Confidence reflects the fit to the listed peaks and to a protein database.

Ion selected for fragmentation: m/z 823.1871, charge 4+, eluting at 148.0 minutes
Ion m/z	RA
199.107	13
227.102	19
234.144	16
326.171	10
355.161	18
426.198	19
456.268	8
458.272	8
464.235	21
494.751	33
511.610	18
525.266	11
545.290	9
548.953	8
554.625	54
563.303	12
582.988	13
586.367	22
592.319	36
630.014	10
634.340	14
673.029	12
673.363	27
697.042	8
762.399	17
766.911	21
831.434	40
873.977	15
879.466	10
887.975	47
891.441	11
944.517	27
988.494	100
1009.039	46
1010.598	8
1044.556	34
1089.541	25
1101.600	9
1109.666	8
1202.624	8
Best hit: RTSIKPEVVVGNHDELLEALTPEQAVTESK, probability 99%
Precursor error: -0.3 ppm | Share of listed intensity explained: 94% | Bonds covered: 19 of 29 | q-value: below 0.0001 | Species: Chlorobaculum tepidum | Observed mass: 3288.719 Da
Ion assignments:
- y2, 234.144
- y4, 464.235
- y5, 563.303
- y6, 634.340
- y7, 762.399
- y8, 891.441
- y9, 988.494
- y9 2+, 494.751
- y10, 1089.541
- y11, 1202.624
- y16 2+, 879.466
- b4, 458.272
- b5, 586.367
- b8 2+, 456.268
- b9, 1010.598
- b10, 1109.666
- b14 2+, 766.911
- b14 3+, 511.610
- b15 2+, 831.434
- b15 3+, 554.625
- b16 2+, 887.975
- b16 3+, 592.319
- b17 2+, 944.517
- b17 3+, 630.014
- b18 2+, 1009.039
- b18 3+, 673.029
- b19 2+, 1044.556
- y5-H2O, 545.290
- internal-TP, 199.107
- internal-PE, 227.102
- internal-PEV, 326.171
- internal-PEQ, 355.161
- internal-PEQA, 426.198
- internal-PEQAV, 525.266
- b18 3+ 13C, 673.363

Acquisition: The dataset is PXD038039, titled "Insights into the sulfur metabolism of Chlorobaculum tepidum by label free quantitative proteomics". Sample origin: Chlorobaculum tepidum TLS. The proteins underwent trypsin digestion. The method of fragmentation was HCD.